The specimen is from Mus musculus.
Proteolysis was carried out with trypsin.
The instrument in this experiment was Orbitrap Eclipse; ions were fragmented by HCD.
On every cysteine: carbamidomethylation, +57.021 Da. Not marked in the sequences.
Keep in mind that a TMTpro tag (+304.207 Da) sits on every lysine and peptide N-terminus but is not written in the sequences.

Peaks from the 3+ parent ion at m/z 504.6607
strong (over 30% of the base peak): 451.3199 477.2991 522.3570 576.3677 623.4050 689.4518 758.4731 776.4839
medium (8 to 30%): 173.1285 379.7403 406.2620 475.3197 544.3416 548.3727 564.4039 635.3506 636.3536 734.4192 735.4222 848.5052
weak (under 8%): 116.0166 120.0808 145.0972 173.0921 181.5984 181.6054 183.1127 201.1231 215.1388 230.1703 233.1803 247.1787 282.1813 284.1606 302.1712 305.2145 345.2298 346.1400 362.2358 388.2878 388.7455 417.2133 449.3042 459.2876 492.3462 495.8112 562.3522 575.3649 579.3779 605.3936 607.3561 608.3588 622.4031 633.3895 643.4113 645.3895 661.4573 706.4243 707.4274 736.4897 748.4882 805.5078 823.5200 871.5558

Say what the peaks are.
451.3199	y1 +K
522.3570	y2 +A
623.4050	y3 +T
736.4897	y4 +I
823.5200	y5 +S
406.2620	b1 +T
477.2991	b2 +A
576.3677	b3 +V
689.4518	b4 +L
776.4839	b5 +S
605.3936	y3-H2O
805.5078	y5-H2O
459.2876	b2-H2O
758.4731	b5-H2O
871.5558	b6-H2O
449.3042	a2
548.3727	a3
661.4573	a4
748.4882	a5
145.0972	int TA-CO
173.0921	int TA
173.1285	int LS-CO
183.1127	int LS-H2O
201.1231	int LS
215.1388	int IT
284.1606	int SIT-H2O
302.1712	int SIT
305.2145	intact tag

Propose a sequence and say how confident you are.
TAVLSITAK
Confidence: near certain

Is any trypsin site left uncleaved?
It has none.

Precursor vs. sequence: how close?
Calculated m/z 504.6599 implies an error of +1.5 ppm.